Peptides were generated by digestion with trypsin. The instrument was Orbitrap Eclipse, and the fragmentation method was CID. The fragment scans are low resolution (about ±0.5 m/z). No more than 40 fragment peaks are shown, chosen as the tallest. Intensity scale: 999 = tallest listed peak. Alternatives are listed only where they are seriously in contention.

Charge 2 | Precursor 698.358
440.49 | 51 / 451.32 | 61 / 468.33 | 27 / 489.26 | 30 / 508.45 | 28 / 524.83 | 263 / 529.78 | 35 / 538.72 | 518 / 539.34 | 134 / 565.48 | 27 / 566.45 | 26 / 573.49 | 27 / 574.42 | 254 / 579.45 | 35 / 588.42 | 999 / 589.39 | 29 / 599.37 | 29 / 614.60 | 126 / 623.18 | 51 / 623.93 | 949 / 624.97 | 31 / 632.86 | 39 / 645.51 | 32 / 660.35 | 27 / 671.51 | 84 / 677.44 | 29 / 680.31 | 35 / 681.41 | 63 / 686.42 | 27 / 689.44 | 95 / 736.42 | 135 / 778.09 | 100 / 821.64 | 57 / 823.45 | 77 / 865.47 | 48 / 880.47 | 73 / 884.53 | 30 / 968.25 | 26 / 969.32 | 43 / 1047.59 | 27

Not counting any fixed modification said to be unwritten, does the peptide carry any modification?
Yes, it has a TMTpro tag on the N-terminus.

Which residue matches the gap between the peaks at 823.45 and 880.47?
The gap amounts to 57.02; the matching residue is glycine (G) at residue mass 57.02.

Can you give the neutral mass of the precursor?
1394.701 Da, the result of (m/z minus 1.00728) times 2.

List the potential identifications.
- (tmtpro)-YMHSGPVVAM | high

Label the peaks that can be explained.
y7 (660.35); b1 (468.33); b2 (599.37); b3 (736.42); b4 (823.45); b5 (880.47); b7^2+ (538.72); b8^2+ (588.42); b9^2+ (623.93); prec-18^2+ (689.44)

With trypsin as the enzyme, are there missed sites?
None.

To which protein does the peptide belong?
Nucleoside diphosphate kinase A (NME1, P15531), residues 67 to 76 (other genes whose proteins hold it: 1).